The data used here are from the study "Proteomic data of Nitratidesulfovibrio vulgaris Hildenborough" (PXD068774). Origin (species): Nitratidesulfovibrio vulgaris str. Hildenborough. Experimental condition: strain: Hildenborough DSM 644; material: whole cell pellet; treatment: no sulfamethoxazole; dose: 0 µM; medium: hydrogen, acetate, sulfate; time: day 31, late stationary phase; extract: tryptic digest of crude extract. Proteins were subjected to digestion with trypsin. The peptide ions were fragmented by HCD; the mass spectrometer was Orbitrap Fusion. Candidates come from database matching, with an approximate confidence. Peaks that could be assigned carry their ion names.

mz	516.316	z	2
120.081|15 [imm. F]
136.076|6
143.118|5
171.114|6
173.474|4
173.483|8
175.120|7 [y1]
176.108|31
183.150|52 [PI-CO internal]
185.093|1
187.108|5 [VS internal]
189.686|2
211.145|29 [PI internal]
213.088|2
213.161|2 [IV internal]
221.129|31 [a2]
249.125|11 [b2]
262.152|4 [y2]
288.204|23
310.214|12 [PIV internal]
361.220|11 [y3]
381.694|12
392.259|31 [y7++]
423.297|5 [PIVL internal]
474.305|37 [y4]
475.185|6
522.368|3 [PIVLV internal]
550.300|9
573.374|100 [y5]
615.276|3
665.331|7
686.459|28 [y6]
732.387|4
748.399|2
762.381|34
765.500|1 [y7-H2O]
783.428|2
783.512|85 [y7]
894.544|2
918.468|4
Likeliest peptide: FTPIVLVSR 99%
Calculated monoisotopic mass: 1030.6175 Da
Backbone bonds with an ion: 7 of 8
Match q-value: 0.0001
Order taken from the database: F1-T2